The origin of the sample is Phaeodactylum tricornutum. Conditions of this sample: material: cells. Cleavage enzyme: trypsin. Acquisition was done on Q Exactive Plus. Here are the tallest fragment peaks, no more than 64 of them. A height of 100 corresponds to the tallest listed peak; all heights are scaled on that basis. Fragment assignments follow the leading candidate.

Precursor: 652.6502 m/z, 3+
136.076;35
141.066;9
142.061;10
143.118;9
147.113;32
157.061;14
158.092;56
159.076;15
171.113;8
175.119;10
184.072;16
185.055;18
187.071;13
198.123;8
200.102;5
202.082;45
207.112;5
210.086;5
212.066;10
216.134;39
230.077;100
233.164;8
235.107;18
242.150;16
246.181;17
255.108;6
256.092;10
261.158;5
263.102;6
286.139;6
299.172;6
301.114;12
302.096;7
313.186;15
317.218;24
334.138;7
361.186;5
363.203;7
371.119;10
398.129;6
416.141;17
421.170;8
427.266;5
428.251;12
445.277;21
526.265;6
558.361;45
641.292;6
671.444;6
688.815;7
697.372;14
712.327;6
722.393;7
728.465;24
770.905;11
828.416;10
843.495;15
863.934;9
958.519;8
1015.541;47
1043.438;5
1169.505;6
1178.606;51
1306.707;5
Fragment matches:
- y1 +K, 147.11
- y2 +V, 246.18
- y3 +A, 317.22
- y4 +Q, 445.28
- y5 +L, 558.36
- y6 +I, 671.44
- y7 +G, 728.47
- y8 +D, 843.50
- y9 +D, 958.52
- y10 +G, 1015.54
- y11 +Y, 1178.61
- y12 +K, 1306.71
- y13(2+) +S, 697.37
- y14(2+) +F, 770.91
- y15(2+) +D, 828.42
- y16(2+) +A, 863.93
- b2 +[Carbamidomethyl]-GD, 230.08
- b3 +A, 301.11
- b4 +D, 416.14
- y4-18, 427.27
- y4-17, 428.25
- b2-18, 212.07
- b4-18, 398.13
- a2, 202.08
- int GI-28, 143.12
- int DA-28, 159.08
- int GI, 171.11
- int DA, 187.07
- int SK-18, 198.12
- int QA, 200.10
- int FS-28, 207.11
- int SK, 216.13
- int FS, 235.11
- int LQ, 242.15
- int DF, 263.10
- int DGI, 286.14
- int QAV, 299.17
- int DAD, 302.10
- int LQA, 313.19
- int ADF, 334.14
- int FSK, 363.20
- int ADFS, 421.17
- int FSKY, 526.27
- Imm-Y, 136.08
Ranked matches:
- [Carbamidomethyl]-GDADFSKYGDDGILQAVK (40%)
- GD[Carbamidomethyl]ADFSKYGDDGILQAVK (30%)
- none of these (30%)
Precursor neutral mass: 1954.929 Da